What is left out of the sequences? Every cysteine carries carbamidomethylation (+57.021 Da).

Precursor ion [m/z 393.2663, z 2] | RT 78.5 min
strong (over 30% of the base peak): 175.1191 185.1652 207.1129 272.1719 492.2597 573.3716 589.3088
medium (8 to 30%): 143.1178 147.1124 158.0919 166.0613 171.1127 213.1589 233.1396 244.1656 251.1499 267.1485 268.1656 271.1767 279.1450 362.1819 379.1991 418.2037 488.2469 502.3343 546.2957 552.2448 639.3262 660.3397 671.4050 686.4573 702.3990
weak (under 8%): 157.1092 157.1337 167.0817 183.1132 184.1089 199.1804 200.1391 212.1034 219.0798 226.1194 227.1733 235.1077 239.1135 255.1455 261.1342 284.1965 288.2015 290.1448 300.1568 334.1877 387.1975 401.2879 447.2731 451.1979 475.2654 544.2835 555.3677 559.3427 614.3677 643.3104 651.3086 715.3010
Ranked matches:
#1 VIATLLR | near certain
PTMs: none
Elemental formula: C36H68N10O9
Explained intensity: 35%
Bonds covered: 6 of 6
Interpreted peaks:
mz,ion
175.1191,y1
288.2015,y2
401.2879,y3
502.3343,y4
573.3716,y5
686.4573,y6
213.1589,b2
284.1965,b3
157.1092,y1-H2O
158.0919,y1-NH3
271.1767,y2-NH3
555.3677,y5-H2O
185.1652,a2

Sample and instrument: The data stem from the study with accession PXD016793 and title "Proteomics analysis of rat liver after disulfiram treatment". Derived from Rattus norvegicus. Conditions of this sample: strain: Sprague-Dawley; material: liver; treatment: none (standard diet alone); dose: 0 mg/kg body weight; medium: standard diet; time: 12 weeks. The sample was digested using trypsin. The instrument in this experiment was Q Exactive; ions were fragmented by HCD.